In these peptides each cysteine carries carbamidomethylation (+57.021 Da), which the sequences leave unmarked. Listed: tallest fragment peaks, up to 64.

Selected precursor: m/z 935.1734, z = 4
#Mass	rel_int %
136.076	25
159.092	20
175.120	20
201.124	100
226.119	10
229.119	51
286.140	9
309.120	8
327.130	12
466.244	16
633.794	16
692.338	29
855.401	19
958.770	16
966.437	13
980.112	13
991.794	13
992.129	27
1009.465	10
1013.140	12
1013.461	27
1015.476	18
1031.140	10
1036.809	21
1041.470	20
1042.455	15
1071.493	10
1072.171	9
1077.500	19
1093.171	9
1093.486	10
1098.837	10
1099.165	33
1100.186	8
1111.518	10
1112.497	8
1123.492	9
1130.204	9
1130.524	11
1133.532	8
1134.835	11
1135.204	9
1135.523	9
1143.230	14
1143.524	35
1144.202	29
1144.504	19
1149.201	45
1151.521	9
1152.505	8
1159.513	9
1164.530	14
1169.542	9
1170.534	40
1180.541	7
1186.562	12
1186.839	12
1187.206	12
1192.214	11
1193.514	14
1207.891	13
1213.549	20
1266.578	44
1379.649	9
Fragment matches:
m/z 175.120: y1+
m/z 466.244: y3+
m/z 692.338: y5+
m/z 855.401: y6+
m/z 1041.470: y8+
m/z 1169.542: y9+
m/z 1266.578: y10+
m/z 633.794: y10++
m/z 1379.649: y11+
m/z 980.112: y23+++
m/z 1013.140: y24+++
m/z 1036.809: y25+++
m/z 1098.837: y26+++
m/z 1151.521: y28+++
m/z 1170.534: y29+++
m/z 1213.549: y30+++
m/z 229.119: b2+
m/z 286.140: b3+
m/z 1123.492: b19++
m/z 966.437: y7-H2O+
m/z 1152.505: y9-NH3+
m/z 1112.497: y18-NH3++
m/z 201.124: a2+
m/z 226.119: internal PQ
m/z 136.076: imm(Y)
m/z 159.092: imm(W)
m/z 1099.165: y26+++ 13C
Leading candidate: VEGGTWAVYERPNFAGYM[Oxidation]YILPQGEYPEYQR + a calcium ion in place of two protons (+37.947 Da) (site open), probability 65%; or VEGGTWAVYERP[Oxidation]NFAGYMYILPQGEYPEYQR, carrying a calcium ion in place of two protons (+37.947 Da) at an undetermined site, probability 15%; or VEGGTW[Oxidation]AVYERPNFAGYMYILPQGEYPEYQR and a calcium ion in place of two protons (+37.947 Da), position not fixed by the fragments, probability 10%
Organism: Homo sapiens
Neutral mass: 3736.664 Da

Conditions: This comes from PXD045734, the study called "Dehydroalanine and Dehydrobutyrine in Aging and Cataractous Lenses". Taxon: Homo sapiens. Sample details: material: lens fiber cells; extract: urea-insoluble fraction. The protease here was trypsin. Fragment spectra were generated by HCD and measured on Q Exactive.